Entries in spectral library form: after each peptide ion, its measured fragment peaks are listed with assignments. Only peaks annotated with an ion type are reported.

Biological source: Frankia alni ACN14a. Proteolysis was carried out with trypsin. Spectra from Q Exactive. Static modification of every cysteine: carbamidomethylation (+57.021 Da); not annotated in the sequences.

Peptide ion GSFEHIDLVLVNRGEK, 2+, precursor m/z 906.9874
223.1550	10	internal HI-28
249.0978	4	internal EH-18
251.1508	9	internal HI
267.1084	9	internal EH
274.1186	13	b3-18
277.1176	5	internal FE
366.1749	4	internal HID
380.1923	4	internal EHI
414.1751	6	internal FEH
421.1708	4	b4
489.2741	4	y4
530.2357	31	a5
540.2192	7	b5-18
558.2302	57	b5
586.2927	4	y5-17
603.3207	19	y5
643.3184	20	a6
653.3062	5	b6-18
671.3148	40	b6
696.9009	35	y12^2+
702.3907	20	y6
761.4241	10	y13^2+
768.3304	4	b7-18
786.3352	30	b7
815.4747	44	y7
833.9318	11	b15^2+
834.9493	9	y14^2+
897.9730	26	p-18^2+
914.5430	29	y8
970.4933	5	a9
998.4937	22	b9
1027.6261	43	y9
1111.5793	10	b10
1125.6266	10	y10-17
1142.6539	100	y10
1210.6394	5	b11
1238.7139	4	y11-17
1255.7391	58	y11
1392.7950	21	y12
ID confidence: 0.99

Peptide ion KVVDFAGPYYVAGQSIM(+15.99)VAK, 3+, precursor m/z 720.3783
218.1520	11	y2
314.1709	33	internal VVD
317.2187	12	y3
318.1451	17	internal GPY
334.1398	14	internal DFA
464.2581	15	y4
577.3430	10	y5
600.3770	11	y6-64
651.3112	14	internal PYYVAG
660.3732	11	b6
664.3713	27	y6
714.3800	11	p-18^3+
717.3951	38	b7
785.4547	35	y8-64
785.9150	15	y15^2+
814.4520	17	b8
831.4284	9	y8-18
849.4485	67	y8
856.4901	35	y9-64
920.4885	62	y9
977.5190	100	b9
1019.5548	16	y10
1112.5735	9	a10
1140.5717	63	b10
1239.6390	10	b11
ID confidence: 0.99

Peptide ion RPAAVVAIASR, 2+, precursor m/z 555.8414
86.0971	65	imm. L/I
112.0873	16	imm. R-17
157.1087	34	y1-18
158.0925	13	y1-17
175.1191	67	y1
245.1258	8	y2-17
316.1623	7	y3-17
477.7906	8	y10^2+
517.3119	7	y5
546.8379	43	p-18^2+
547.3306	100	p-17^2+
616.3760	7	y6
665.4109	11	b7
778.4943	9	b8
849.5297	6	b9
936.5669	8	b10
954.5737	32	y10
ID confidence: 0.99

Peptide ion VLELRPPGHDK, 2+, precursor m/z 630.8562
102.0556	5	imm. E
110.0720	24	imm. H
112.0872	14	imm. R-17
129.1028	27	y1-18
130.0865	15	y1-17
147.1127	29	y1
185.1650	100	a2
213.1603	55	b2
243.1340	5	internal LE
262.1400	40	y2
316.6582	13	y6-18^2+
342.2023	13	b3
460.2548	16	y8^2+
504.2207	6	internal PPGHD
512.3192	5	internal LELR
524.7817	23	y9^2+
553.2670	5	y5
581.3250	26	y10^2+
611.3887	40	b5
621.8436	16	p-18^2+
622.3378	16	p-17^2+
650.3270	39	y6
806.4170	7	y7
862.5096	6	b8
919.5092	21	y8
999.5779	25	b9
1031.5323	5	y9-17
1048.5552	56	y9
1114.5919	8	b10
1161.6415	13	y10
ID confidence: 0.99

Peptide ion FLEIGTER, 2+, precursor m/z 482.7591
74.0608	4	imm. T
84.0451	7	imm. E-18
86.0971	91	imm. L/I
102.0555	8	imm. E
112.0873	2	imm. R-17
120.0811	100	imm. F
131.0813	2	internal GT-28
143.1177	6	internal IG-28
158.0921	3	y1-17
159.0764	4	internal GT
171.1123	5	internal IG
175.1191	34	y1
215.1390	9	internal LE-28
233.1650	85	a2
243.1344	8	internal LE
261.1599	29	b2
287.1341	2	y2-17
304.1608	4	y2
390.2037	8	b3
445.2046	2	y4-17
462.2305	32	y4
575.3154	33	y5
704.3572	61	y6
817.4460	9	y7
ID confidence: 0.99

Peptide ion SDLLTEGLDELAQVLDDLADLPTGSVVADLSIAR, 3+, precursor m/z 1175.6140
246.1558	2	y2
300.1549	6	internal EGL
316.1496	10	b3
343.1588	2	internal PTGS
344.1438	6	internal LDD
359.2415	2	y3
415.1831	2	internal EGLD
429.2360	6	b4
446.2693	7	y4
559.3536	11	y5
641.3245	2	b6-18
659.3289	2	b6
674.3840	3	y6
698.3316	2	b7-18
716.3384	2	b7
745.4175	9	y7
811.4084	2	b8-18
829.4203	3	b8
844.4927	17	y8
943.5571	5	y9
1030.5831	7	y10
1073.4978	3	b10
1087.6147	11	y11
1168.5765	3	b11-18
1186.5902	5	b11
1188.6599	8	y12
1257.6201	3	b12
1267.6838	2	y13-18
1268.6860	2	y13-17
1285.7148	100	y13
1385.6747	3	b13
1398.7930	7	y14
1484.7452	5	b14
1513.8372	13	y15
1566.8207	2	y16-18
1584.8430	8	y16
2041.0686	2	y20
ID confidence: 0.99